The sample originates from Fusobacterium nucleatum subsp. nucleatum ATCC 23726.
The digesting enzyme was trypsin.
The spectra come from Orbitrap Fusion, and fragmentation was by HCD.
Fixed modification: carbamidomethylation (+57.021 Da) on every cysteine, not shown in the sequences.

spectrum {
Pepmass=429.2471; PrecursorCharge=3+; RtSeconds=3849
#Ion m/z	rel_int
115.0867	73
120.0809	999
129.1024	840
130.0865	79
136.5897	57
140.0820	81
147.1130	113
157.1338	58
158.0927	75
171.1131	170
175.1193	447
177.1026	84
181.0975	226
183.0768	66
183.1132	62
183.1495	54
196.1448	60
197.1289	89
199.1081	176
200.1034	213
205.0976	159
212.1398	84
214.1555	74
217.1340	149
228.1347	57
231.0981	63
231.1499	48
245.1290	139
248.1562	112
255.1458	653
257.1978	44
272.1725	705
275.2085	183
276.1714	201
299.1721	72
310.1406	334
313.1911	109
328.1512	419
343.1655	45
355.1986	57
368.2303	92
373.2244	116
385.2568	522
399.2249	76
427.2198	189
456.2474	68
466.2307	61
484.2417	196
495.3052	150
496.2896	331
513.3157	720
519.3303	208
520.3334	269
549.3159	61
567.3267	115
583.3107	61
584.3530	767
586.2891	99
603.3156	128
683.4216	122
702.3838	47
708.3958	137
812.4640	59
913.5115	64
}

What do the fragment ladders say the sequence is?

The neutral mass calculated from the precursor m/z 429.2471 and charge 3+ is 1284.719 Da.

y ions read from the C-terminal end; the starting point is water plus a proton (19.018):
y1 175.1193: +156.1015 = R
y2 272.1725: +97.0532 = P
y3 385.2568: +113.0843 = L/I
y4 513.3157: +128.0589 = Q
y5 584.3530: +71.0373 = A
y6 683.4216: +99.0686 = V
y7 812.4640: +129.0424 = E
y8 913.5115: +101.0475 = T
From the final y ion to the full peptide (MH+): 372.22 = a gap of unknown composition

For the b series, read from the N-terminus and start from a proton (1.007):
b2 276.1714: +275.1641 = a mass that would fit F + K
b3 373.2244: +97.0530 = P
b5 603.3156: +230.0912 = a mass that would fit E + T, or M + V
b6 702.3838: +99.0682 = V

The steps fix <275.1641>PTEVAQLPR, where a mass stands for residues that they leave open. I and L are not distinguished.

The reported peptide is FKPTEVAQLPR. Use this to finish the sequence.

The gap of 275.1641 is FK, calculated 275.163.
Whole peptide: calculated 1284.719 Da, measured 1284.719.

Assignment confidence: secure
Identified fragments:
- y_1, 175.1193
- y_2, 272.1725
- y_2²⁺, 136.5897
- y_3, 385.2568
- y_4, 513.3157
- y_5, 584.3530
- y_6, 683.4216
- y_7, 812.4640
- y_8, 913.5115
- b_2, 276.1714
- b_3, 373.2244
- b_5, 603.3156
- b_6, 702.3838
- y_1-NH3, 158.0927
- y_2-NH3, 255.1458
- y_3-NH3, 368.2303
- y_4-H2O, 495.3052
- y_4-NH3, 496.2896
- y_5-NH3, 567.3267
- b_5-NH3, 586.2891
- internal VA, 171.1131
- internal PT-H2O, 181.0975
- internal PT, 199.1081
- internal AQ, 200.1034
- internal TE, 231.0981
- internal VAQ, 299.1721
- internal PTE-H2O, 310.1406
- internal PTE, 328.1512
- internal PTEV, 427.2198
- internal KPTE, 456.2474
- Imm-F, 120.0809